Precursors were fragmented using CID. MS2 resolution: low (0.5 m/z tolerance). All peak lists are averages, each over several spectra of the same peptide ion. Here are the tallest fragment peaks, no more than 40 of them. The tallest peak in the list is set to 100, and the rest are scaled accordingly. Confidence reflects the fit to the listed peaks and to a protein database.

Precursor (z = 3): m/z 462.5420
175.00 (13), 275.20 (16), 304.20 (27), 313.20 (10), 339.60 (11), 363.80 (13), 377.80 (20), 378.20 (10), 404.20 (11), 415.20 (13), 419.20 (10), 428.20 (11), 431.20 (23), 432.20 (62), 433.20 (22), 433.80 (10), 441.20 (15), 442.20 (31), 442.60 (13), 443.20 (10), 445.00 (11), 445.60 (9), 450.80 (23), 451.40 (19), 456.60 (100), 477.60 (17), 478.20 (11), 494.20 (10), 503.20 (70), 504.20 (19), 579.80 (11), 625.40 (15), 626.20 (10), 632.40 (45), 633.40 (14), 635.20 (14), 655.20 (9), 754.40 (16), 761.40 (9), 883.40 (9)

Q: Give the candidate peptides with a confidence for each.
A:
1. VQHEMEEAQER (0.99)

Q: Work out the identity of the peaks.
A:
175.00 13 y1
275.20 16 none
304.20 27 y2
313.20 10 b5^2
339.60 11 none
363.80 13 none
377.80 20 b6^2
378.20 10 none
404.20 11 none
415.20 13 y3-17
419.20 10 none
428.20 11 none
431.20 23 none
432.20 62 y3
433.20 22 y3 iso1
433.80 10 none
441.20 15 none
442.20 31 b7^2
442.60 13 none
443.20 10 none
445.00 11 none
445.60 9 none
450.80 23 none
451.40 19 none
456.60 100 p-18^3
477.60 17 b8^2
478.20 11 none
494.20 10 b4
503.20 70 y4
504.20 19 y4 iso1
579.80 11 y9^2
625.40 15 b5
626.20 10 none
632.40 45 y5
633.40 14 y5 iso1
635.20 14 none
655.20 9 none
754.40 16 b6
761.40 9 y6
883.40 9 b7